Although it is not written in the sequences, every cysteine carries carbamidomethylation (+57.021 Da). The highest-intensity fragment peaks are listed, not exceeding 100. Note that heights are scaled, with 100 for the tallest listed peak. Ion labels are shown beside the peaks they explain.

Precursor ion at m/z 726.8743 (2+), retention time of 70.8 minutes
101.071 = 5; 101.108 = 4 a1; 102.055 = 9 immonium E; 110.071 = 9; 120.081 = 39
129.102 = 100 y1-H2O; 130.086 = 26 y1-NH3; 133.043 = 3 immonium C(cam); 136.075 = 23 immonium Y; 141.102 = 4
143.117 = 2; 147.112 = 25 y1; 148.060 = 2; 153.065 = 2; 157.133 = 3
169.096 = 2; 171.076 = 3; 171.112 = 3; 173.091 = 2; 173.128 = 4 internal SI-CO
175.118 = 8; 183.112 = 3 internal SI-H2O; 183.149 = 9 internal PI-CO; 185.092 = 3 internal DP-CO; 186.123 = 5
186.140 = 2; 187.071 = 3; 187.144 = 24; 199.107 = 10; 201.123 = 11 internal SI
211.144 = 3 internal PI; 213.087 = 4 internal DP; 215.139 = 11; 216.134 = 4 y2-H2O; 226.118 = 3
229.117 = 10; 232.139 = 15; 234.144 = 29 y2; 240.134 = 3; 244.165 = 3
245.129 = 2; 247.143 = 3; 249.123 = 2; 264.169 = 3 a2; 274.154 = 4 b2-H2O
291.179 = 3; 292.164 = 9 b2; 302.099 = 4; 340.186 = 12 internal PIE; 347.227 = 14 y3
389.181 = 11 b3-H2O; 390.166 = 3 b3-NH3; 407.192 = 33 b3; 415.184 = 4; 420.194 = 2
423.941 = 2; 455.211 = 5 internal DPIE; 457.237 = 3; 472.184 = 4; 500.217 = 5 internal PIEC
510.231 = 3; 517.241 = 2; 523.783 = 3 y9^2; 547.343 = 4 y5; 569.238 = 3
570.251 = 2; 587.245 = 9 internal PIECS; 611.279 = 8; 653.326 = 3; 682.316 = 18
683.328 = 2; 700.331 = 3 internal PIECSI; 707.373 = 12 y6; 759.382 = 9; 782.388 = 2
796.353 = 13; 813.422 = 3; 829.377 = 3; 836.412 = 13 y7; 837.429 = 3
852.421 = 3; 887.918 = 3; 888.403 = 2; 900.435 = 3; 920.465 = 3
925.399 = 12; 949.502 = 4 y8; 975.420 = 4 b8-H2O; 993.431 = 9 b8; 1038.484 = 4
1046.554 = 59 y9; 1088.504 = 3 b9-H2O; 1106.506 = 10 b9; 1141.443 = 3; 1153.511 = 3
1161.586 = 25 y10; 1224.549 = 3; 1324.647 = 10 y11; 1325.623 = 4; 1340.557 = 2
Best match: KYDPIECSILSK
Probability: 0.99
Modified residues: only the fixed ones
Chemical formula: C64H105N15O21S
Matched intensity: 62%
Bonds covered: 11 of 11
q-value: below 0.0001
Measured neutral mass: 1451.734 Da
Order taken from the database: none

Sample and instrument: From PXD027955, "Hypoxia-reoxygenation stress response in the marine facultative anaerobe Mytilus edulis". Organism of origin: Mytilus edulis. Digestive gland mitochondria; Pro-Q Diamond phosphoprotein enrichment; short SDS-PAGE, in-gel reduction, alkylation, trypsin digestion, StageTip cleanup; nano-LC reversed phase ESI-MS/MS on Q Exactive Plus, label-free. The sample: material: digestive gland mitochondria; extract: phosphoprotein enrichment; treatment: hypoxia-reoxygenation (10 min anoxia, 15 min reoxygenation). Digestion was done with trypsin.